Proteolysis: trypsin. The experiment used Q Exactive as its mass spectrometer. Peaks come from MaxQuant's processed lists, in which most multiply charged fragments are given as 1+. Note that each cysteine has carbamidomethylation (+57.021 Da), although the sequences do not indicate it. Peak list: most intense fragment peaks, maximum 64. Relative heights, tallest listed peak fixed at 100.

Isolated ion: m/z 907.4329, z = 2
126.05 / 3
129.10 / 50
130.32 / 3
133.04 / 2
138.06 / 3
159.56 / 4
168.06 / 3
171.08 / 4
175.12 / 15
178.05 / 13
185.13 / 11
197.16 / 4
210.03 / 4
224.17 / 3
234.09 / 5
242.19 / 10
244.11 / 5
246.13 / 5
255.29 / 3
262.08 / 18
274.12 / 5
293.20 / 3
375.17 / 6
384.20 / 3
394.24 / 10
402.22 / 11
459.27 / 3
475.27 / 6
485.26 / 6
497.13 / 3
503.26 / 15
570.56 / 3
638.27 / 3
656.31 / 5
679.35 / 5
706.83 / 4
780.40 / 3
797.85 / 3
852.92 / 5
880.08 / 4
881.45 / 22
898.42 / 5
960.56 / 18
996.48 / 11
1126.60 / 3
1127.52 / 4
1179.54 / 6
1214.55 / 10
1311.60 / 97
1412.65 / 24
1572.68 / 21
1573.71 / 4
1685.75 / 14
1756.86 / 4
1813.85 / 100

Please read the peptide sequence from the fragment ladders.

In neutral form, the 2+ precursor at m/z 907.4329 has a mass of 1812.851 Da.

The y series is read from the C-terminus and starts from water plus a proton (19.018):
y1 175.12: +156.10 = R
y(n) 459.27: +284.15 = tentatively Q + R, order unknown
y(n) 679.35: +220.08 = tentatively G + Y, order unknown
y(n) 780.40: +101.05 = T
y(n) 881.45: +101.05 = T
y(n) 996.48: +115.03 = D
y(n) 1127.52: +131.04 = M
y(n) 1214.55: +87.03 = S
y(n) 1311.60: +97.05 = P
y(n) 1412.65: +101.05 = T
y(n) 1572.68: +160.03 = C(+57.02)
y(n) 1685.75: +113.07 = L/I
From the last y ion to the whole peptide (MH+): 128.11 = K

b fragments, read from the N-terminus, starting with one proton (1.007):
b2 242.19: +241.18 = tentatively K + L/I, order unknown
b3 402.22: +160.03 = C(+57.02)
b4 503.26: +101.04 = T

Reading, N- to C-terminus: KLCTPSMDTT[220.08 Da][284.15 Da]R (unresolved stretches are given as masses). L stands for leucine or isoleucine, which have the same mass.

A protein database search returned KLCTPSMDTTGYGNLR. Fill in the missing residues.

220.08: GY, 220.085 by calculation
284.15: GNL, 284.148 by calculation
Its calculated mass is 1812.850 Da, and the precursor gives 1812.851.

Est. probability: 99%
Peaks accounted for:
133.04,Imm-C(cam)
175.12,y1
224.17,b2-H2O
234.09,int CT-CO
242.19,b2
246.13,int LC-CO
262.08,int CT
274.12,int LC
375.17,int LCT
384.20,b3-H2O
402.22,b3
459.27,y4
475.27,a4
485.26,b4-H2O
503.26,b4
656.31,y12++
679.35,y6
706.83,y13++
780.40,y7
881.45,y8
996.48,y9
1127.52,y10
1214.55,y11
1311.60,y12
1412.65,y13
1572.68,y14
1685.75,y15
1813.85,precursor